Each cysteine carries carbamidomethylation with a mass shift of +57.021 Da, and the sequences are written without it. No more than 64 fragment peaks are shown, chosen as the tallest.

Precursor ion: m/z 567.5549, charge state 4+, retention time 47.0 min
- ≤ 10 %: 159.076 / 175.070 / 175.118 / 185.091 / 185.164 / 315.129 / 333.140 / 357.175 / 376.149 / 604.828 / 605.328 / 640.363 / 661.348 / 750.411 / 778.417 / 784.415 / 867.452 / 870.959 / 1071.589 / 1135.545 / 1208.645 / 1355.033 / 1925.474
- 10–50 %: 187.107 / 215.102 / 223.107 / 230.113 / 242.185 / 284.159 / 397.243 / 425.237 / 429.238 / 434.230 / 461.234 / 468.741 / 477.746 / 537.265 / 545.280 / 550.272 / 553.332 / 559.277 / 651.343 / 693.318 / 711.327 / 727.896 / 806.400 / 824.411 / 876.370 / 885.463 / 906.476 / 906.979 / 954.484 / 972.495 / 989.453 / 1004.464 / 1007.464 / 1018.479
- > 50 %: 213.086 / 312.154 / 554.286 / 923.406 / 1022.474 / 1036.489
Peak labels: 175.118: y1, 651.343: y5, 750.411: y6, 1071.589: y9, 1208.645: y10, 604.828: y10(2+), 727.896: y12(2+), 778.417: y13(2+), 870.959: y15(2+), 906.476: y16(2+), 357.175: b3, 605.328: y10(2+) iso1, 906.979: y16(2+) iso1
Call: LQDVAANTFVHHALVDYVVR - strong
PTMs: none
Chemical formula: C103H159N29O29
Calculated monoisotopic mass: 2266.1859 Da
Precursor mass error: +2.0 ppm
Intensity explained: 9%
Bond coverage: 10 of 19
Order not fixed by the main ion series: L1-D3, A6-N7, F9-V10, H12-L14, D16-V19

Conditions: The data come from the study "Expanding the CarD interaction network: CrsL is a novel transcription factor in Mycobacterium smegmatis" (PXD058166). Species: Mycolicibacterium smegmatis. Recorded for this sample: material: cells; genotype: wild type (untagged); time: stationary phase (24 h); medium: Middlebrook 7H9 with 0.2% glycerol and 0.05% Tween 80; extract: anti-FLAG immunoprecipitation eluate. The protease here was trypsin. Run on Orbitrap Fusion Lumos, fragmented with HCD.